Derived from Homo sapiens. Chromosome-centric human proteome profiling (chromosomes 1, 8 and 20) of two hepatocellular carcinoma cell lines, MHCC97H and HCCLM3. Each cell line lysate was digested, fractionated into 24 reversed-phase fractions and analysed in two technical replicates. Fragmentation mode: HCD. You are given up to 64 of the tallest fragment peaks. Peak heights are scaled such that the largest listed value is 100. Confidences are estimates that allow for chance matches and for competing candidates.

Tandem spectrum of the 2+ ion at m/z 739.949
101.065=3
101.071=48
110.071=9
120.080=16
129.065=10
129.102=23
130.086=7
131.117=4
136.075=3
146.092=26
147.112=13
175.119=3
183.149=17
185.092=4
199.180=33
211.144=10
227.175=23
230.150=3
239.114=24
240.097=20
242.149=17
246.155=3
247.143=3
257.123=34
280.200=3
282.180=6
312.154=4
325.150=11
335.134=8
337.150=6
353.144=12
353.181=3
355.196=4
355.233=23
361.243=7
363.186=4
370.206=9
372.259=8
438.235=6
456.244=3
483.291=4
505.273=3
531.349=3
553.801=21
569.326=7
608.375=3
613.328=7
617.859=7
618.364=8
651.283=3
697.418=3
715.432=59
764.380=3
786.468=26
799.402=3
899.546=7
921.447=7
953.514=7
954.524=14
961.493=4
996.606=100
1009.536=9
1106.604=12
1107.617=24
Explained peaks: {"147.112": "y1", "361.243": "y3", "531.349": "y5", "715.432": "y7", "786.468": "y8", "899.546": "y9", "996.606": "y10", "227.175": "b2", "355.233": "b3", "483.291": "b4", "129.102": "y1-H2O", "130.086": "y1-NH3", "697.418": "y7-H2O", "617.859": "y12-H2O++", "199.180": "a2", "282.180": "internal-PLA", "355.196": "internal-PSGL", "370.206": "internal-LQQ", "456.244": "internal-PSGLT", "569.326": "internal-PSGLTL", "101.071": "Q immonium", "618.364": "y12-H2O++ isotope"}
Matches:
1) LLQQPLAPSGLTLK [99%]
Chemical formula: C68H119N17O19 | Calculated monoisotopic mass: 1477.8868 Da | Share of listed intensity explained: 52% | Source protein: Rhomboid domain-containing protein 2 (RHBDD2, Q6NTF9) | Position in protein: 38-51 | Neutral mass: 1477.883 Da | Residues the ladder does not order: P8-S9, G10-L11, T12-L13